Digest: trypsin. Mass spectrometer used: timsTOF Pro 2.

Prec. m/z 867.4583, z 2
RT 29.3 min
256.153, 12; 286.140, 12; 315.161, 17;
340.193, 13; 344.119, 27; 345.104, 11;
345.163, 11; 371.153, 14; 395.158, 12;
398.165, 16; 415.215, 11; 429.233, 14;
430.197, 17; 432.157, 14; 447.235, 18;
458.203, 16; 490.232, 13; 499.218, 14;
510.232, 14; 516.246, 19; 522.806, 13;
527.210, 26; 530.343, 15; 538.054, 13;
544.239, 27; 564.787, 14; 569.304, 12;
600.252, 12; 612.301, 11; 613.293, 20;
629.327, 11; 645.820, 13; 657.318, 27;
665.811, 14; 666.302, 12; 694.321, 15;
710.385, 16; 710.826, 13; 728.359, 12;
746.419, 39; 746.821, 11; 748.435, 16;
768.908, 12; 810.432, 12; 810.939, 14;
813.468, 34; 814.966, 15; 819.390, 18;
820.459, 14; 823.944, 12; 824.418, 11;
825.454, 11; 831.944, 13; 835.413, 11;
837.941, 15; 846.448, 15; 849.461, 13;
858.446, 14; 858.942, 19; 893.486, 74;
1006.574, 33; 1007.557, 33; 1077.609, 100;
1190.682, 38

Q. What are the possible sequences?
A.
  SINDNIAIFTDVQKR (almost certain)

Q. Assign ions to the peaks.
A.
315.161  b_3
344.119  int. NDN
430.197  b_4
516.246  a_5
527.210  b_5-17
530.343  y_4
544.239  b_5
629.327  a_6
657.318  b_6
710.385  y_12^2
728.359  b_7
746.419  y_6
823.944  y_14^2
824.418  b_8-17
858.446  precursor-18^2
858.942  precursor-17^2
893.486  y_7
1006.574  y_8
1077.609  y_9
1190.682  y_10